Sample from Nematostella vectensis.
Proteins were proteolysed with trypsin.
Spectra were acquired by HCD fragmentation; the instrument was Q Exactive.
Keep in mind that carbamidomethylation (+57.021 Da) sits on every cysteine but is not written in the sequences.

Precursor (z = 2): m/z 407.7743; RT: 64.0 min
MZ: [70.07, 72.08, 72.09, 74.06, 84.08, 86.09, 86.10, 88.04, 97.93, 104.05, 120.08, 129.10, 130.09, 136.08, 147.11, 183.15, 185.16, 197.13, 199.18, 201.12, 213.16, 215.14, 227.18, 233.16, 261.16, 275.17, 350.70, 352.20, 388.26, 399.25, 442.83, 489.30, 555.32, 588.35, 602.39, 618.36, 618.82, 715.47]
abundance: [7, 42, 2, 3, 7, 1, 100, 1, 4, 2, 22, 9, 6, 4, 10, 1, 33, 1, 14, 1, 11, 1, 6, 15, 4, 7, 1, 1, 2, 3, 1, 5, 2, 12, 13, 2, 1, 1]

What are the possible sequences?
VIITLGAK
Estimated probability: 99%

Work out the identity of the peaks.
86.10 -> immonium L/I | 72.08 -> immonium V | 185.16 -> a2 | 199.18 -> int(II-CO) | 602.39 -> y6 | 213.16 -> b2 | 147.11 -> y1 | 129.10 -> y1-H2O | 84.08 -> immonium K-NH3 | 275.17 -> y3 | 227.18 -> int(II) | 130.09 -> y1-NH3 | 489.30 -> y5 | 74.06 -> immonium T | 388.26 -> y4 | 197.13 -> int(IT-H2O) | 215.14 -> int(IT) | 715.47 -> y7 | 201.12 -> y2-NH3

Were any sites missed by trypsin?
No.